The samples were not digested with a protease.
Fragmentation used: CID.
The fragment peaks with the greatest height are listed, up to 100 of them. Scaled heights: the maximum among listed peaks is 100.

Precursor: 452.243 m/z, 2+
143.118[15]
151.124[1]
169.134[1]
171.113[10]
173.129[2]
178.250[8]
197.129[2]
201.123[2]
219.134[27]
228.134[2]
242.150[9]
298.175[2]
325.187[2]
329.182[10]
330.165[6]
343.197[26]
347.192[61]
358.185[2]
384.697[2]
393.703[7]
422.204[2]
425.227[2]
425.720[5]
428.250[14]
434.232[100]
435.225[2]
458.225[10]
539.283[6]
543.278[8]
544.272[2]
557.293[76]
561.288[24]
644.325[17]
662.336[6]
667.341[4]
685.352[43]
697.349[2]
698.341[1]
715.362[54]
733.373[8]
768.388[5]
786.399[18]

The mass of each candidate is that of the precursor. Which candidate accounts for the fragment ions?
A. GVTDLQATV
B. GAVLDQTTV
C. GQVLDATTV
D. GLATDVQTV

Option: D; peptide: GLATDVQTV.

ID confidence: almost certain, 99%
Marked peaks:
- b6, 557.293
- y3, 347.192
- y7-H2O, 715.362
- b7, 685.352
- y2, 219.134
- b4, 343.197
- y5, 561.288
- b8, 786.399
- y6-H2O, 644.325
- a2, 143.118
- y4-H2O, 428.250
- b5, 458.225
- b2, 171.113
- y3-H2O, 329.182
- b3, 242.150
- y7, 733.373
- y5-H2O, 543.278
- y6, 662.336
- b6-H2O, 539.283
- y3-NH3, 330.165
- b8-H2O, 768.388
- b7-H2O, 667.341
- internal VQ, 228.134
- b4-H2O, 325.187
- y2-H2O, 201.123